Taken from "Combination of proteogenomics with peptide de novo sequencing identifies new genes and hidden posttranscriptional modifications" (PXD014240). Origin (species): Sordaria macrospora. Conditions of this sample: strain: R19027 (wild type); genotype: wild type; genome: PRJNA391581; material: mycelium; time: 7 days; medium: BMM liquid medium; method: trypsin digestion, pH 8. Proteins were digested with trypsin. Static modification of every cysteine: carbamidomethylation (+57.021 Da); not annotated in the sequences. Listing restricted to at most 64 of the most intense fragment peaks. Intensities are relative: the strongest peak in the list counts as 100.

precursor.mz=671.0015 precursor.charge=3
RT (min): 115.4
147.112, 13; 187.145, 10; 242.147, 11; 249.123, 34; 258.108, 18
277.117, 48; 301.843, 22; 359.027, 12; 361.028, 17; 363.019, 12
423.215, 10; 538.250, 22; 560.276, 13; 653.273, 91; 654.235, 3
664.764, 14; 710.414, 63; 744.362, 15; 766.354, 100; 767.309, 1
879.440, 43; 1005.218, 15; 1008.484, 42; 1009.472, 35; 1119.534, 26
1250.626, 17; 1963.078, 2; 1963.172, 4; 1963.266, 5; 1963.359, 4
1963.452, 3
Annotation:
147.11 y1
242.15 internal-LQ
249.12 a2
258.11 internal-QE
277.12 b2
538.25 y4
653.27 y5
744.36 b7-H2O
766.35 y6
879.44 y7
1008.48 y8
Putative IDs:
  FEVGDITLQELIDDFEK | strong, 90%
PTMs: none
Monoisotopic mass: 2009.9834 Da
Cleavages seen: 7 of 16
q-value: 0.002
Taxon: Sordaria macrospora
Measured neutral mass: 2009.983 Da